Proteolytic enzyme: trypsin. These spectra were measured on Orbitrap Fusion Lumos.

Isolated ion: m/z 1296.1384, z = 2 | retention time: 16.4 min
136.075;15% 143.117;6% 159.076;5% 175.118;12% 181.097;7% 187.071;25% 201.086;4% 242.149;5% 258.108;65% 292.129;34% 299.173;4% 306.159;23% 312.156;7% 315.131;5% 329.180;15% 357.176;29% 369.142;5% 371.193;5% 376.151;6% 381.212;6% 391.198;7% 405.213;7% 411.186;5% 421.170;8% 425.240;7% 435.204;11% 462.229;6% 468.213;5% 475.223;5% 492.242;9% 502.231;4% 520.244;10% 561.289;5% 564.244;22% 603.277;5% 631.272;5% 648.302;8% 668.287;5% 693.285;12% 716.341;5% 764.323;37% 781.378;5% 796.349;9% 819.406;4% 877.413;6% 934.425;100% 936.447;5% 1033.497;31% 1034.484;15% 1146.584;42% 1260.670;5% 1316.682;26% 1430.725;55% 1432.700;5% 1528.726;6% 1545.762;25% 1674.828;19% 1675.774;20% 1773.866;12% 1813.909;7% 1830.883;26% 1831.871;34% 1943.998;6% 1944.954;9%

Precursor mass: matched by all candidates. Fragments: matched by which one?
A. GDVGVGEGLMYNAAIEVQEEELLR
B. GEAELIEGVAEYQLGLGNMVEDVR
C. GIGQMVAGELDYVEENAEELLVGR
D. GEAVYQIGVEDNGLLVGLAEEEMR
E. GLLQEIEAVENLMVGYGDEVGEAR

(D)

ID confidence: 99%
Peak labels:
- imm(Y), 136.075
- a2, 159.076
- y1, 175.118
- b2, 187.071
- internal EA, 201.086
- internal QI, 242.149
- b3, 258.108
- internal YQ, 292.129
- internal QIG, 299.173
- y2, 306.159
- a4, 329.180
- b4, 357.176
- internal GLAE, 371.193
- internal VYQ, 391.198
- internal YQI, 405.213
- y3, 435.204
- a5, 492.242
- b5-H2O, 502.231
- b5, 520.244
- y4, 564.244
- b6-NH3, 631.272
- b6, 648.302
- y5, 693.285
- y6, 764.323
- y7, 877.413
- y8, 934.425
- y9, 1033.497
- y10, 1146.584
- y12, 1316.682
- y13, 1430.725
- y14-NH3, 1528.726
- y14, 1545.762
- y16, 1773.866
- y17, 1830.883
- y17 iso1, 1831.871
- y18, 1943.998